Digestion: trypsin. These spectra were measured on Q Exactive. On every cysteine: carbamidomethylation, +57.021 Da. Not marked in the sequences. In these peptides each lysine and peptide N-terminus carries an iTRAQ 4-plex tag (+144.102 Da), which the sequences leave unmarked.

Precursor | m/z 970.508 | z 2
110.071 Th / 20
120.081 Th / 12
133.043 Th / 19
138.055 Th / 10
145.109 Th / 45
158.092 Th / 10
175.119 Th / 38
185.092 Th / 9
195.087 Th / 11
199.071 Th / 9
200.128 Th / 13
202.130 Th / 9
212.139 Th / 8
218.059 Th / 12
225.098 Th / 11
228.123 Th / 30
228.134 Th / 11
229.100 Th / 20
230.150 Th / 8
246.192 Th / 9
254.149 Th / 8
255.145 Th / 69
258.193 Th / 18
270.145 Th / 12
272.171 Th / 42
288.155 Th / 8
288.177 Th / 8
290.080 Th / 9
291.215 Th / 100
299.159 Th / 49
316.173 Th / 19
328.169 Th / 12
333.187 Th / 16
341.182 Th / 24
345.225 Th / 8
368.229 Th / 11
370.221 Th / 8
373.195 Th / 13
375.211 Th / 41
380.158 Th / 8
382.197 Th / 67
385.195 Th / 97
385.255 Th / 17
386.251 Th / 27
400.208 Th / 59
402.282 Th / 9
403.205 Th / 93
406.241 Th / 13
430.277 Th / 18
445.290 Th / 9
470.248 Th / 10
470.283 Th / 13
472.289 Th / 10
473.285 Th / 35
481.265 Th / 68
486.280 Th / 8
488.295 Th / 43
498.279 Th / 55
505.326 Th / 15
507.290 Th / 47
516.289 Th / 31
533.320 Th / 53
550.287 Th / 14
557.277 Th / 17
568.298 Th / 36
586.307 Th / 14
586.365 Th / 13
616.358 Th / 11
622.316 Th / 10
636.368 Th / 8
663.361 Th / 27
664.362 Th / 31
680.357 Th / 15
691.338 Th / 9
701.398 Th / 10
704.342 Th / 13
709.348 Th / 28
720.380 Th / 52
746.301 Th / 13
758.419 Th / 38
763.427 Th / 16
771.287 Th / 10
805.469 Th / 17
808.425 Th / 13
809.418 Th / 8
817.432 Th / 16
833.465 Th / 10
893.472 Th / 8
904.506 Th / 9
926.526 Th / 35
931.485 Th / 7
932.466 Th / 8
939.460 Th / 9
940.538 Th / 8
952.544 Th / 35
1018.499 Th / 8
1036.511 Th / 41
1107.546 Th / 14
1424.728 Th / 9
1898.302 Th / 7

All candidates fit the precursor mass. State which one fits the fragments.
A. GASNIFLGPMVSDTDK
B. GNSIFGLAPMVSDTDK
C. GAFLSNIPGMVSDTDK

The answer is B, GNSIFGLAPMVSDTDK. Match counts for b and y ions: 10 for A, 18 for B and 10 for C.

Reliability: firm, 99%
Interpreted peaks:
291.22 → y1
406.24 → y2
507.29 → y3
622.32 → y4
709.35 → y5
808.43 → y6
939.46 → y7
1036.51 → y8
1107.55 → y9
1424.73 → y12
202.13 → b1
316.17 → b2
403.21 → b3
516.29 → b4
663.36 → b5
720.38 → b6
833.47 → b7
904.51 → b8
691.34 → y5-18
1018.50 → y8-18
704.34 → y12-17(2+)
385.20 → b3-18
498.28 → b4-18
288.18 → a2
375.21 → a3
488.30 → a4
805.47 → a7
328.17 → internal-PMV
120.08 → F immonium
145.11 → whole tag